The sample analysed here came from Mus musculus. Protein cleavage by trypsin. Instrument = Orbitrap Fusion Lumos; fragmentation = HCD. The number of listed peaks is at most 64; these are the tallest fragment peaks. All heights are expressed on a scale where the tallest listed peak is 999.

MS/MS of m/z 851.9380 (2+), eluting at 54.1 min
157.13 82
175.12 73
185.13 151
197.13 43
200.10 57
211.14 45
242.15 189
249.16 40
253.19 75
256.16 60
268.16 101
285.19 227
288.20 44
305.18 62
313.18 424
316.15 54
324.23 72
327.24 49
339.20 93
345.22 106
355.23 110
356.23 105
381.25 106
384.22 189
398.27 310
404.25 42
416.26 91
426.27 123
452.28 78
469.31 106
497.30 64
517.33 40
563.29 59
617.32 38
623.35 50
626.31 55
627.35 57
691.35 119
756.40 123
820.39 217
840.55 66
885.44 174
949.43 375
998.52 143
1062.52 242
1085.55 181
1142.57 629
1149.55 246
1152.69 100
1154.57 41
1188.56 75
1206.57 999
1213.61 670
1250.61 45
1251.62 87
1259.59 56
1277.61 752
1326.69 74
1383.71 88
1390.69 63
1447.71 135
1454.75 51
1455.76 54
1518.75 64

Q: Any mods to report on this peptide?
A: Yes. Present: oxidation on M13.

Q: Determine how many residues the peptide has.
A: The peptide has 17 residues.

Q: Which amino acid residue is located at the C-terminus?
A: Arginine [R].

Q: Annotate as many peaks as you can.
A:
* 175.12 = y(1)
* 288.20 = y(2)
* 345.22 = y(3)
* 416.26 = y(4)
* 563.29 = y(5)
* 691.35 = y(6)
* 820.39 = y(7)
* 949.43 = y(8)
* 1062.52 = y(9)
* 1149.55 = y(10)
* 1206.57 = y(11)
* 1277.61 = y(12)
* 1390.69 = y(13)
* 1447.71 = y(14)
* 1518.75 = y(15)
* 185.13 = b(2)
* 256.16 = b(3)
* 313.18 = b(4)
* 426.27 = b(5)
* 497.30 = b(6)
* 627.35 = y(6)-CH4SO
* 756.40 = y(7)-CH4SO
* 885.44 = y(8)-CH4SO
* 998.52 = y(9)-CH4SO
* 1085.55 = y(10)-CH4SO
* 1142.57 = y(11)-CH4SO
* 1188.56 = y(11)-H2O
* 1213.61 = y(12)-CH4SO
* 1259.59 = y(12)-H2O
* 1326.69 = y(13)-CH4SO
* 1383.71 = y(14)-CH4SO
* 1454.75 = y(15)-CH4SO
* 623.35 = b(8)-H2O
* 157.13 = a(2)
* 285.19 = a(4)
* 398.27 = a(5)
* 469.31 = a(6)
* 200.10 = internal AAG
* 242.15 = internal AGL
* 1455.76 = y(15)-CH4SO isotope

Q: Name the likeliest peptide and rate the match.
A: LAAGLAGSLEEQM[+15.9949]AGLR (confident)

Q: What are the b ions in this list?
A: b2, b3, b4, b5 and b6.